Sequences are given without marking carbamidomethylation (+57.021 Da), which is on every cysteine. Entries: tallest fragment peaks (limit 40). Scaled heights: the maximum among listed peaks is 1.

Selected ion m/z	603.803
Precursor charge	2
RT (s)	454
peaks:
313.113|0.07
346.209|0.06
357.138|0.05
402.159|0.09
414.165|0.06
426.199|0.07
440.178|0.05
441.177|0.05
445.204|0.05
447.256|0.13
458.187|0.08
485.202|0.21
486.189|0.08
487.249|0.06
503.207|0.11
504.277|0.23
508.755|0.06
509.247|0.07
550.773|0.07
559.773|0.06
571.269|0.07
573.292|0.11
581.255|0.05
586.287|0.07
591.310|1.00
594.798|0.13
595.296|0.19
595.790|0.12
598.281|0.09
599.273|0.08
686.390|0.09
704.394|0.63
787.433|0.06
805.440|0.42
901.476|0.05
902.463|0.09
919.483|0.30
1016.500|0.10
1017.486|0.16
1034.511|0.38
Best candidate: ATDNTLSGTQAK [99%]
PTMs: none
Theoretical neutral mass: 1205.5888 Da
Bond coverage: 8 of 11
Residues whose order the peaks leave open: A1-T2, Q10-K12
Assignments: 346.209 -> y3, 402.159 -> b4, 447.256 -> y4, 485.202 -> b5-H2O, 487.249 -> y5-NH3, 503.207 -> b5, 504.277 -> y5, 508.755 -> y10-H2O(2+), 509.247 -> y10-NH3(2+), 559.773 -> y11-NH3(2+), 573.292 -> y6-H2O, 591.310 -> y6, 594.798 -> precursor-H2O(2+), 595.296 -> precursor-H2O(2+) isotope, 598.281 -> b6-H2O, 704.394 -> y7, 787.433 -> y8-H2O, 805.440 -> y8, 901.476 -> y9-H2O, 902.463 -> y9-NH3, 919.483 -> y9, 1016.500 -> y10-H2O, 1017.486 -> y10-NH3, 1034.511 -> y10

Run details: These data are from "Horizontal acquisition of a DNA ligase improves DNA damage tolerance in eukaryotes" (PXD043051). The sample was obtained from Adineta vaga. Recorded for this sample: material: whole animal soluble protein extract. The peptides result from digestion with trypsin. MS/MS acquired on timsTOF Pro.